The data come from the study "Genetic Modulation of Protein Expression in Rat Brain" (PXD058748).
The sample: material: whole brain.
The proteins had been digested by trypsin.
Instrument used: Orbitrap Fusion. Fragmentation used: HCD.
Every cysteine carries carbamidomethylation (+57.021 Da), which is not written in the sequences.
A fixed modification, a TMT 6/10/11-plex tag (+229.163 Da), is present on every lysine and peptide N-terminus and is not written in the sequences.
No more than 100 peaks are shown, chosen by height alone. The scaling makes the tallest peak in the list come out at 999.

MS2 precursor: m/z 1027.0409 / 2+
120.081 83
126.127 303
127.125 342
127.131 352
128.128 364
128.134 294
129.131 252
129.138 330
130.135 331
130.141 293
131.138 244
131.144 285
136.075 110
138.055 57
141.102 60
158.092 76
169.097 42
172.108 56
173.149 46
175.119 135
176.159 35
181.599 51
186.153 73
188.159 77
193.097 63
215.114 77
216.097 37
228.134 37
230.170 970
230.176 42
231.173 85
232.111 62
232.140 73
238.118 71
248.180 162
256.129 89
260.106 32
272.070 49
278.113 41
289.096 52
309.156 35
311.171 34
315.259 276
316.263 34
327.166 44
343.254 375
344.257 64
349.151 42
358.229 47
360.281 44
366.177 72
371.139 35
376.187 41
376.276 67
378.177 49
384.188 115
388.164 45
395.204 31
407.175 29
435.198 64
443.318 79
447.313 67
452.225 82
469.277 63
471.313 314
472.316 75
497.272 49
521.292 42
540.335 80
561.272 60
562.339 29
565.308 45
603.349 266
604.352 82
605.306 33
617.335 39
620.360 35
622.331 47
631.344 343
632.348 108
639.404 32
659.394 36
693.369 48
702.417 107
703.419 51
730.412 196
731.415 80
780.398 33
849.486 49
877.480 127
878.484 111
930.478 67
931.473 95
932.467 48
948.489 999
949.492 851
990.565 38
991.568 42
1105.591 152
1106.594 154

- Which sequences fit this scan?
  LQCVFLDPASAGIGYGR
Chance of being right: 0.99

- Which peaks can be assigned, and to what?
  120.081 [imm. F], 126.127 [tag reporter], 127.125 [tag reporter], 127.131 [tag reporter], 128.128 [tag reporter], 128.134 [tag reporter], 129.131 [tag reporter], 129.138 [tag reporter], 130.135 [tag reporter], 130.141 [tag reporter], 131.138 [tag reporter], 131.144 [tag reporter], 136.075 [imm. Y], 141.102 [internal-PA-CO], 158.092 [y1-NH3], 169.097 [internal-PA], 175.119 [y1], 215.114 [y2-NH3], 216.097 [internal-SAG], 228.134 [internal-GIG], 230.170 [whole tag], 231.173 [whole tag isotope], 232.111 [internal-CV-CO], 232.140 [y2], 238.118 [internal-PAS-H2O], 256.129 [internal-PAS], 260.106 [internal-CV], 278.113 [internal-GYG], 289.096 [internal-QC], 315.259 [a1], 316.263 [a1 isotope], 327.166 [internal-PASA], 343.254 [b1], 344.257 [b1 isotope], 376.187 [internal-FLD], 378.177 [y3-NH3], 384.188 [internal-PASAG], 388.164 [internal-QCV], 395.204 [y3], 407.175 [internal-CVF], 435.198 [y4-NH3], 443.318 [a2], 452.225 [y4], 471.313 [b2], 472.316 [b2 isotope], 497.272 [internal-PASAGI], 565.308 [y5], 603.349 [a3], 604.352 [a3 isotope], 605.306 [y6-NH3], 622.331 [y6], 631.344 [b3], 632.348 [b3 isotope], 693.369 [y7], 702.417 [a4], 703.419 [a4 isotope], 730.412 [b4], 731.415 [b4 isotope], 780.398 [y8], 849.486 [a5], 877.480 [b5], 878.484 [b5 isotope], 930.478 [y10-H2O], 948.489 [y10], 949.492 [y10 isotope], 990.565 [b6], 991.568 [b6 isotope], 1105.591 [b7], 1106.594 [b7 isotope]